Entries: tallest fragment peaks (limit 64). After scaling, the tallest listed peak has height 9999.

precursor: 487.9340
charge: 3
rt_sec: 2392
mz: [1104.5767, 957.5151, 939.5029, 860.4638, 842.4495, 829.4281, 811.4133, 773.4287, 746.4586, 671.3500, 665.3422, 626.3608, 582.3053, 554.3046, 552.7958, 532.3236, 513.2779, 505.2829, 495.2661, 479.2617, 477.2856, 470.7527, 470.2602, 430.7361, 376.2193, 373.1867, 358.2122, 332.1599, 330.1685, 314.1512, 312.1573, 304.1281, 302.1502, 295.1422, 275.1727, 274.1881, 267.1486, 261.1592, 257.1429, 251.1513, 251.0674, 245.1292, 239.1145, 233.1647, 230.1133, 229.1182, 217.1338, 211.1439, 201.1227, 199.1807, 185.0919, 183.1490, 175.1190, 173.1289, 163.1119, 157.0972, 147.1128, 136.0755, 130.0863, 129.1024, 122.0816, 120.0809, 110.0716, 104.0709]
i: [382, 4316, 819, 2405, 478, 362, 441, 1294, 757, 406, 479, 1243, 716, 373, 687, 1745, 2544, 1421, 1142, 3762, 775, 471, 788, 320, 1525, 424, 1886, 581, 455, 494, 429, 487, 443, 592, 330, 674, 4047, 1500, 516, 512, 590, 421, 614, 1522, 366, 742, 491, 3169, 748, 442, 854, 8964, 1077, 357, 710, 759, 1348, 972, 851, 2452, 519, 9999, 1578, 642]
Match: PIFFPSFIHTQK
Posterior probability: 0.99
Modifications: none
Formula: C73H104N16O16
Calculated monoisotopic mass: 1460.7816 Da
Matched intensity: 83%
Bond coverage: 10 of 11
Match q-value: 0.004
Order not shown by the fragments: P1-I2
Annotated peaks: {"imm. H": 110.0716, "imm. F": 120.0809, "y1-H2O": 129.1024, "y1-NH3": 130.0863, "y1": 147.1128, "PS-CO internal": 157.0972, "a2": 183.1490, "PS internal": 185.0919, "b2": 211.1439, "FP-CO internal": 217.1338, "TQ internal": 230.1133, "IF-CO internal": 233.1647, "HT internal": 239.1145, "FP internal": 245.1292, "IH internal": 251.1513, "y4^2": 257.1429, "IF internal": 261.1592, "FF-CO internal": 267.1486, "y2": 275.1727, "FF internal": 295.1422, "FPS-H2O internal": 314.1512, "FPS internal": 332.1599, "b3": 358.2122, "y3": 376.2193, "y7^2": 430.7361, "y8-H2O^2": 470.2602, "y8-NH3^2": 470.7527, "a4": 477.2856, "y8^2": 479.2617, "y4-H2O": 495.2661, "b4": 505.2829, "y4": 513.2779, "y9^2": 552.7958, "PSFIH internal": 582.3053, "y5": 626.3608, "b6-H2O": 671.3500, "y6": 773.4287, "y7-H2O": 842.4495, "y7": 860.4638, "y8-H2O": 939.5029, "y8": 957.5151, "y9": 1104.5767}

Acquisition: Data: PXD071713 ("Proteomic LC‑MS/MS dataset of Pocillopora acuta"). Sample origin: Pocillopora acuta. Digestion of the proteins employed trypsin. The instrument in this experiment was Q Exactive HF; ions were fragmented by HCD.